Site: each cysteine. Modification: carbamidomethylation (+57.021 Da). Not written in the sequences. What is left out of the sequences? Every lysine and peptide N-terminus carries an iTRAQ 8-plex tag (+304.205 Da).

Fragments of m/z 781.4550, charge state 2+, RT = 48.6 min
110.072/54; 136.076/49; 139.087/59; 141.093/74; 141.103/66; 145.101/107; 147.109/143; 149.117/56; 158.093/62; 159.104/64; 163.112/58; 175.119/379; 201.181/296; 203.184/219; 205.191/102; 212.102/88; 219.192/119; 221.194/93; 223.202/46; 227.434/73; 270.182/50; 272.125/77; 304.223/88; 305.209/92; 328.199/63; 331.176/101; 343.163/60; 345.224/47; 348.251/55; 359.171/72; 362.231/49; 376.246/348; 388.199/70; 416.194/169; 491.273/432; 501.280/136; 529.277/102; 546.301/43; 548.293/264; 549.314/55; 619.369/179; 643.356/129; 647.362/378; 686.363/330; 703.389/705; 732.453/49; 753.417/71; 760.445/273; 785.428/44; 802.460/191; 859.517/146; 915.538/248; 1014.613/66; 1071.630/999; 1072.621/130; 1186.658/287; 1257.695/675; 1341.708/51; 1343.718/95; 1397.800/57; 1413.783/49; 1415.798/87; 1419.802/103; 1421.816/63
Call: ADGVLVPGGFGIR
Assignment confidence: 0.99
Elemental formula: C64[13C]7H116N19[15N]O19
Calculated monoisotopic mass: 1560.8931 Da
Bond coverage: 9 of 12
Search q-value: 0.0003
From protein: CTP synthase (CTPS2, A0A452DPH7)
Organism: Capra hircus
Neutral mass: 1560.895 Da
Order taken from the database: P7-G8, G9-F10, G11-I12
Peak assignments: {"y_1-NH3": 158.093, "y_1": 175.119, "internal-PGG": 212.102, "internal-GVL": 270.182, "internal-DGV": 272.125, "y_3-NH3": 328.199, "y_3": 345.224, "a_1": 348.251, "internal-PGGF": 359.171, "b_1": 376.246, "internal-PGGFG": 416.194, "b_2": 491.273, "internal-PGGFGI": 529.277, "b_3": 548.293, "y_5": 549.314, "a_4": 619.369, "b_4": 647.362, "y_7-NH3": 686.363, "y_7": 703.389, "a_5": 732.453, "b_5": 760.445, "y_8-NH3": 785.428, "y_8": 802.460, "b_6": 859.517, "y_9": 915.538, "y_10": 1014.613, "y_11": 1071.630, "y_12": 1186.658}

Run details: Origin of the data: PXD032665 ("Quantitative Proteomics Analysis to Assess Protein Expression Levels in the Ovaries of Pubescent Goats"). The sample comes from Capra hircus. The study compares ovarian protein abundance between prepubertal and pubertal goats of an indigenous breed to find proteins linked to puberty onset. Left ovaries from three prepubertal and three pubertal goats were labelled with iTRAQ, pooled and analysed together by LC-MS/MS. Conditions of this sample: strain: Anhui white goat; material: ovary; itraq mix: prepubertal and pubertal ovaries. Protein digestion was performed with trypsin. For these measurements the instrument was Q Exactive HF.